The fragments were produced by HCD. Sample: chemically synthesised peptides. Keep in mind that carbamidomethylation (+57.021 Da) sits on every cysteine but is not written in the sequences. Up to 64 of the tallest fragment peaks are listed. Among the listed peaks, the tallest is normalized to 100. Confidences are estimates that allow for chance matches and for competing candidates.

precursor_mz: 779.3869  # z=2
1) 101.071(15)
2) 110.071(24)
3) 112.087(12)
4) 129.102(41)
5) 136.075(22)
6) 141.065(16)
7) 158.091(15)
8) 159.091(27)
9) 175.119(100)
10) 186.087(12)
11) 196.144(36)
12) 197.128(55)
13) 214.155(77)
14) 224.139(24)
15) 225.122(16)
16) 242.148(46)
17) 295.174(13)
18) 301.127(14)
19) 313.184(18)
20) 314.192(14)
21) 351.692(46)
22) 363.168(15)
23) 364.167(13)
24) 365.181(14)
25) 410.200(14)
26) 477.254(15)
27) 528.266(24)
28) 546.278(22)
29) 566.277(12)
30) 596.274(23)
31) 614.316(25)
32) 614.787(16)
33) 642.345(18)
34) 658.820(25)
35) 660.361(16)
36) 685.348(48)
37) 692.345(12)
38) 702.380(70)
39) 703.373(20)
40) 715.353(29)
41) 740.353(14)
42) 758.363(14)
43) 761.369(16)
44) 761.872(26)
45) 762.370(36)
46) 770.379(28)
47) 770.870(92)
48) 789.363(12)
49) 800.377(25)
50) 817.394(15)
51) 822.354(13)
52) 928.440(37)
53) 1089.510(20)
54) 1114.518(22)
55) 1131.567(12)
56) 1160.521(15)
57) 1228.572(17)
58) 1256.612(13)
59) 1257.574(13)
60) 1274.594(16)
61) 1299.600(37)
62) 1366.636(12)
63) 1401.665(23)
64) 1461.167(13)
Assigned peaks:
- 175.119: y_1 +R
- 702.380: y_5
- 817.394: y_6 +D
- 566.277: y_8++ +WQ
- 658.820: y_10++ +AN
- 715.353: y_11++ +L
- 242.148: b_2 +QL
- 313.184: b_3 +A
- 692.345: b_11++
- 158.091: y_1-NH3
- 314.192: y_2-NH3
- 477.254: y_3-NH3
- 614.316: y_4-NH3
- 685.348: y_5-NH3
- 800.377: y_6-NH3
- 928.440: y_7-NH3
- 1114.518: y_8-NH3
- 1228.572: y_9-NH3
- 614.787: y_9-NH3++
- 1299.600: y_10-NH3
- 224.139: b_2-H2O
- 225.122: b_2-NH3
- 295.174: b_3-H2O
- 410.200: b_4-NH3
- 596.274: b_5-NH3
- 1366.636: b_11-NH3
- 101.071: a_1
- 214.155: a_2
- 770.379: p-H2O++
- 770.870: p-NH3++
- 186.087: internal AN
- 301.127: internal NW
- 528.266: internal AHYR
- 110.071: H immonium
- 112.087: R-NH3 immonium
- 136.075: Y immonium
- 159.091: W immonium
Leading candidate: QLANWQDAHYRR [99%]
PTMs: none; Formula: C68H100N24O19; Theoretical neutral mass: 1556.7597 Da; Precursor error: -0.3 ppm; Precursor neutral mass: 1556.759 Da